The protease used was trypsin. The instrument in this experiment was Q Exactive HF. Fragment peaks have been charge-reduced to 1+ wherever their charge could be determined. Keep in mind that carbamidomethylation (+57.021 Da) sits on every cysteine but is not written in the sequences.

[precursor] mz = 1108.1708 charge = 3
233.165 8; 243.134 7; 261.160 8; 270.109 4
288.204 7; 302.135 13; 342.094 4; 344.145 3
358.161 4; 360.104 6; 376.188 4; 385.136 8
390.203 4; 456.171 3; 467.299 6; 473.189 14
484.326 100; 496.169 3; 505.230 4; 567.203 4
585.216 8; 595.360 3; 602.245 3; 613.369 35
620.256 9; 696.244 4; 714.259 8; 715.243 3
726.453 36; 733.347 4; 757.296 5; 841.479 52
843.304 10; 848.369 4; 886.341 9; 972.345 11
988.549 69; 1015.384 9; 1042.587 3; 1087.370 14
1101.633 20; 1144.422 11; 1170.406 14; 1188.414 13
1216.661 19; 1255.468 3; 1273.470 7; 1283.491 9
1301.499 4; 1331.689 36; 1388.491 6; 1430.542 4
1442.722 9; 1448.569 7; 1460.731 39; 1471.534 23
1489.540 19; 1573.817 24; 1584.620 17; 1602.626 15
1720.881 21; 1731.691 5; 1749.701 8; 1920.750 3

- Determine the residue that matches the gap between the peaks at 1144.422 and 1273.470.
  The spacing comes out at 129.048. That corresponds to glutamate (E), residue mass 129.043.

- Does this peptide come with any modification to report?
  Modifications to report: none.

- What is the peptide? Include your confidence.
  TAEPGDDAEEEEDTLFLEDDLFDLEPVLR, high, 99%

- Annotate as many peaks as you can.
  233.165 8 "int. LF-CO"; 243.134 7 "int. LE"; 261.160 8 "int. LF"; 270.109 4 "int. PGD"
288.204 7 "y(2)"; 302.135 13 "b(3)"; 342.094 4 "int. EDD-H2O"; 344.145 3 "int. DDL"
358.161 4 "int. LED"; 360.104 6 "int. EDD"; 376.188 4 "int. DLF"; 385.136 8 "int. PGDD"
390.203 4 "int. FLE"; 456.171 3 "int. PGDDA"; 467.299 6 "y(4)-NH3"; 473.189 14 "int. LEDD"
484.326 100 "y(4)"; 496.169 3 "unassigned"; 505.230 4 "int. FLED"; 567.203 4 "unassigned"
585.216 8 "int. PGDDAE"; 595.360 3 "y(5)-H2O"; 602.245 3 "unassigned"; 613.369 35 "y(5)"
620.256 9 "unassigned"; 696.244 4 "unassigned"; 714.259 8 "unassigned"; 715.243 3 "unassigned"
726.453 36 "y(6)"; 733.347 4 "unassigned"; 757.296 5 "b(8)"; 841.479 52 "y(7)"
843.304 10 "unassigned"; 848.369 4 "unassigned"; 886.341 9 "b(9)"; 972.345 11 "unassigned"
988.549 69 "y(8)"; 1015.384 9 "b(10)"; 1042.587 3 "unassigned"; 1087.370 14 "unassigned"
1101.633 20 "y(9)"; 1144.422 11 "b(11)"; 1170.406 14 "unassigned"; 1188.414 13 "unassigned"
1216.661 19 "y(10)"; 1255.468 3 "b(12)-H2O"; 1273.470 7 "b(12)"; 1283.491 9 "unassigned"
1301.499 4 "unassigned"; 1331.689 36 "y(11)"; 1388.491 6 "b(13)"; 1430.542 4 "unassigned"
1442.722 9 "y(12)-H2O"; 1448.569 7 "unassigned"; 1460.731 39 "y(12)"; 1471.534 23 "b(14)-H2O"
1489.540 19 "b(14)"; 1573.817 24 "y(13)"; 1584.620 17 "b(15)-H2O"; 1602.626 15 "b(15)"
1720.881 21 "y(14)"; 1731.691 5 "b(16)-H2O"; 1749.701 8 "b(16)"; 1920.750 3 "unassigned"

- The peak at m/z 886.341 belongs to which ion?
  The peak at m/z 886.341 comes from b(9), that is, the first 9 residues (TAEPGDDAE), charge 1+.

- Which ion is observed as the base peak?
  The ion at m/z 484.326 is y(4), corresponding to the last 4 residues (PVLR), charge 1+.

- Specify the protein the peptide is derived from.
  DUF177 domain-containing protein (SRIMR7_11270, A0ABY3YZK4), residues 97 to 125.